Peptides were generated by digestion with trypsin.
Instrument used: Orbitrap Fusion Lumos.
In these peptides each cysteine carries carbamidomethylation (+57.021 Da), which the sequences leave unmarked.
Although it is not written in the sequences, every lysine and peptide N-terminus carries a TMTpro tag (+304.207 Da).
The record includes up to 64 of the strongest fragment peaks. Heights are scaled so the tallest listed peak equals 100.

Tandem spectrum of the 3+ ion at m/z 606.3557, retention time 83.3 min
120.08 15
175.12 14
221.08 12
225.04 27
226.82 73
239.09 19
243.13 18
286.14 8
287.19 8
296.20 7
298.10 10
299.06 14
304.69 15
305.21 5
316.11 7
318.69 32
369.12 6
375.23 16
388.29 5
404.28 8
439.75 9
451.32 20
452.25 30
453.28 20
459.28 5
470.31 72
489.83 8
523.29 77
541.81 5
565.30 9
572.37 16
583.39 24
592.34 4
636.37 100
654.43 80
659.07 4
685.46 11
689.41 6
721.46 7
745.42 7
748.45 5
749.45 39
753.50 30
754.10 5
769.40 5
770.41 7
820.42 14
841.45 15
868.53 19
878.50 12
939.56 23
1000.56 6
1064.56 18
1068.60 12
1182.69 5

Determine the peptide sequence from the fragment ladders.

The precursor appears at m/z 606.3557 with charge 3+; its neutral mass is 1816.045 Da.

Stepping through the y ions from the C-terminus, beginning from water plus a proton (19.018):
y1 175.12: +156.10 = R
y? 470.31: +295.19 = a gap, left open
y? 583.39: +113.08 = L/I
y? 654.43: +71.04 = A
y? 753.50: +99.07 = V
y? 868.53: +115.03 = D
y? 939.56: +71.03 = A
y? 1068.60: +129.04 = E
MH+ minus the last y ion: 748.45 = a gap, left open

b ladder as read from the N-terminus, with a proton (1.007) as the base:
b1 452.25: +451.24 = M(+15.99) with the terminal +304.21
b2 523.29: +71.04 = A
b3 636.37: +113.08 = L/I
b4 749.45: +113.08 = L/I
b5 878.50: +129.05 = E
b? 1064.56: +186.06 = a gap (could be W, or A + D, or E + G, in either order)

Together the steps give M[+15.9949]ALLEADVAL[gap 295.19]R, with each open stretch written as its mass. Leu and Ile weigh the same, so both are written L.

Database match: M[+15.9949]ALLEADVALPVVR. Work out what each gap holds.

Gap 295.19 -> PVV (295.190)
Whole peptide: calculated 1816.045 Da, measured 1816.045.

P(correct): 99%
Fragment ions: {"y1": 175.12, "internal LE": 243.13, "internal ADV": 286.14, "internal PVV": 296.20, "internal EAD-H2O": 298.10, "intact tag": 305.21, "internal EAD": 316.11, "b1": 452.25, "y4-NH3": 453.28, "y4": 470.31, "b2": 523.29, "b3-CH4SO": 572.37, "y5": 583.39, "b3": 636.37, "y6": 654.43, "b4-CH4SO": 685.46, "a4": 721.46, "b4": 749.45, "y7": 753.50, "y8": 868.53, "b5": 878.50, "y9": 939.56, "b7-CH4SO": 1000.56, "b7": 1064.56, "y10": 1068.60}